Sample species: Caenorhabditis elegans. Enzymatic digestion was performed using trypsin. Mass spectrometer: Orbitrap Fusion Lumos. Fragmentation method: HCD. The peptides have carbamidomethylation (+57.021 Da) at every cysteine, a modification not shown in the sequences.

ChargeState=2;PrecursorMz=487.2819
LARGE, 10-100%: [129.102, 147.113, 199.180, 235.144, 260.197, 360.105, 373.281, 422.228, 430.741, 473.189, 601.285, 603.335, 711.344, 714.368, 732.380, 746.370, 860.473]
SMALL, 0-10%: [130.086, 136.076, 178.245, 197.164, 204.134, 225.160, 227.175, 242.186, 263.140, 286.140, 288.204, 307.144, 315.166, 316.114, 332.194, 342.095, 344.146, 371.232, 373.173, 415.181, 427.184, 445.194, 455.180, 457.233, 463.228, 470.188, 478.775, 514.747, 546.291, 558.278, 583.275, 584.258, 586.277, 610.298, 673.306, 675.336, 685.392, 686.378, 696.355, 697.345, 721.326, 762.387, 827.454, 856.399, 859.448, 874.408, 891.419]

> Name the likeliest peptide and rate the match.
{"IKEDDLIK": "99%"}

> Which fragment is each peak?
y1 147.113, y2 260.197, y3 373.281, y5 603.335, y6 732.380, y7 860.473, y7 2+ 430.741, b2 242.186, b3 371.232, b5 601.285, b6 714.368, b7 827.454, y1-H2O 129.102, y1-NH3 130.086, y7-NH3 2+ 422.228, b2-NH3 225.160, b5-H2O 583.275, b5-NH3 584.258, b6-H2O 696.355, b6-NH3 697.345, p-NH3 2+ 478.775, int. LI-CO 199.180, int. LI 227.175, int. EDD-H2O 342.095, int. DDL 344.146, int. EDD 360.105, int. KED 373.173, int. DDLI 457.233, int. EDDL 473.189

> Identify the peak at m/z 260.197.
For m/z 260.197, the assignment is y2: the last 2 residues (IK), charge 1+.